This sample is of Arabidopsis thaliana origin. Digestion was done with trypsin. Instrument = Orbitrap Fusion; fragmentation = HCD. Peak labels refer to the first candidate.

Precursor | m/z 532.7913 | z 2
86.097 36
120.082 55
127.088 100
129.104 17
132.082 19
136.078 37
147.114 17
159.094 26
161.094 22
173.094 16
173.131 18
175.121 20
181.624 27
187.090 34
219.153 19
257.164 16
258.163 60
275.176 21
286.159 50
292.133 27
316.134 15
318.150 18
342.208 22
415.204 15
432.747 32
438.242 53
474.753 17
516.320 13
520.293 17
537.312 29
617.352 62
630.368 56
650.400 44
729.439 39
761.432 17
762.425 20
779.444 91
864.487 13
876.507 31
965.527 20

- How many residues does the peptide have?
  The peptide has 8 residues.

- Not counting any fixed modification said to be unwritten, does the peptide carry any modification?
  None to report.

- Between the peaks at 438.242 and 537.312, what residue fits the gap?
  A residue mass of 99.068, that of valine (V), matches the observed gap of 99.070.

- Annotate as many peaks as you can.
  * 147.114 = y1
* 275.176 = y2
* 438.242 = y3
* 537.312 = y4
* 650.400 = y5
* 779.444 = y6
* 965.527 = y7
* 286.159 = b2
* 415.204 = b3
* 129.104 = y1-H2O
* 257.164 = y2-H2O
* 761.432 = y6-H2O
* 474.753 = y7-NH3++
* 258.163 = a2
* 292.133 = YQ internal
* 316.134 = WE internal
* 342.208 = EIV internal
* 86.097 = imm(L/I)
* 136.078 = imm(Y)
* 159.094 = imm(W)

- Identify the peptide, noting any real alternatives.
  VWEIVYQK, near certain, 99%